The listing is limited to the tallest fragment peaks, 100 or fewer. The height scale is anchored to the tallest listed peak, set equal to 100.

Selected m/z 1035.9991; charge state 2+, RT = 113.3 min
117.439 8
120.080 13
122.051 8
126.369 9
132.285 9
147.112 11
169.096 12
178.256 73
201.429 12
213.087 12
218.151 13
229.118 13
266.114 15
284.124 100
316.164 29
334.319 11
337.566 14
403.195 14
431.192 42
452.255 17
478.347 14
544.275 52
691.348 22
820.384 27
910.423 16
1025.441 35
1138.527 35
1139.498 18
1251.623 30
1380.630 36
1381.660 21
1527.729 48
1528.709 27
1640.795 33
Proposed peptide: DPAFLFEILDEEEASFAK
Match confidence: confident
Runners-up: none in contention
Modified residues: none
Formula: C96H139N19O32
Theoretical neutral mass: 2069.9834 Da
Mass error: +0.1 ppm
Explained intensity: 74%
Bonds covered: 12 of 17
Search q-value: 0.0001
Neutral mass: 2069.984 Da
Order not fixed by the main ion series: D1-P2, E11-A14, S15-F16
Labelled peaks: 120.08 (imm F), 147.11 (y1), 169.10 (internal PA), 213.09 (b2), 218.15 (y2), 229.12 (internal LD), 266.11 (b3-H2O), 284.12 (b3), 316.16 (internal PAF), 403.20 (a4), 431.19 (b4), 452.26 (y4), 544.28 (b5), 691.35 (b6), 820.38 (b7), 910.42 (y8), 1025.44 (y9), 1138.53 (y10), 1251.62 (y11), 1380.63 (y12), 1527.73 (y13), 1640.80 (y14)

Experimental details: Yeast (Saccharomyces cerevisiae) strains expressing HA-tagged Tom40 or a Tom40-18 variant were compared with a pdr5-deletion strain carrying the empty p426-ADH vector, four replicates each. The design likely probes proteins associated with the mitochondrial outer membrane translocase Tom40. The protease here was trypsin. Fragmentation used: HCD.